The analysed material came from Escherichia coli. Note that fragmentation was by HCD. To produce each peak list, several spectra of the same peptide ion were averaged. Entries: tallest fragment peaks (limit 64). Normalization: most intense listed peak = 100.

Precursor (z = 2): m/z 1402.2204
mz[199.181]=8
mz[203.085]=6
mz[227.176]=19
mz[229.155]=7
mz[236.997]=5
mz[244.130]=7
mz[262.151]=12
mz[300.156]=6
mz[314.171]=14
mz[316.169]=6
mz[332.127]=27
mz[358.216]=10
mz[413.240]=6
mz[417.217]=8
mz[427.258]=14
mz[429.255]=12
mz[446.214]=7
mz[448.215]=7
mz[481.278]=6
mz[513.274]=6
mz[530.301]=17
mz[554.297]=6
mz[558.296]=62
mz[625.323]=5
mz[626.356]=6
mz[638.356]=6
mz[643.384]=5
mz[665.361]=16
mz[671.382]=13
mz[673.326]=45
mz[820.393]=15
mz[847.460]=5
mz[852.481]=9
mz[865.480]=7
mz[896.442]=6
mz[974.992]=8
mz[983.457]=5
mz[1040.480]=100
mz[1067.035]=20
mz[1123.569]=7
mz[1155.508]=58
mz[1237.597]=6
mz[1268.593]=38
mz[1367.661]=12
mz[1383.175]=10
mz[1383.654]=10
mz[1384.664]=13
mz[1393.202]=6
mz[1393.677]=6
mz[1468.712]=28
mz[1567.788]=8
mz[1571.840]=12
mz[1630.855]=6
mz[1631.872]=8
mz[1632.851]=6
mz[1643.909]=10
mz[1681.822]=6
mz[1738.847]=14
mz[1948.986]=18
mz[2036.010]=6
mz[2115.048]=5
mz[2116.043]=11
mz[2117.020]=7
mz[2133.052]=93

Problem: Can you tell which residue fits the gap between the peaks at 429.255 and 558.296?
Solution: The residue mass of glutamate (E) is 129.043, which matches the gap of 129.041.

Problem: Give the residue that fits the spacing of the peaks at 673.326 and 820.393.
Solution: It works out to 147.067, which fits phenylalanine (F) (residue mass 147.068).

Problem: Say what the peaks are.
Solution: 199.181 (a2), 203.085 (internal MA), 227.176 (b2), 262.151 (y2), 314.171 (internal AEI), 316.169 (internal IMA), 332.127 (internal MAE), 358.216 (b3), 429.255 (b4), 448.215 (y4), 481.278 (internal PLGNV), 530.301 (a5), 558.296 (b5), 643.384 (a6), 671.382 (b6), 673.326 (y6), 820.393 (y7), 974.992 (y18^2), 983.457 (y8), 1040.480 (y9), 1067.035 (y20^2), 1123.569 (y21^2), 1155.508 (y10), 1268.593 (y11), 1367.661 (y12), 1393.202 (prec-H2O^2), 1468.712 (y13), 1567.788 (y14), 1681.822 (y15), 1738.847 (y16), 1948.986 (y18), 2036.010 (y19), 2115.048 (y20-H2O), 2116.043 (y20-NH3), 2117.020 (y20-NH3 M+1), 2133.052 (y20)

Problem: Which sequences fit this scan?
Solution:
- IIMAEIPSPLGNVTVIN(+0.98)GYFPQGESR - secure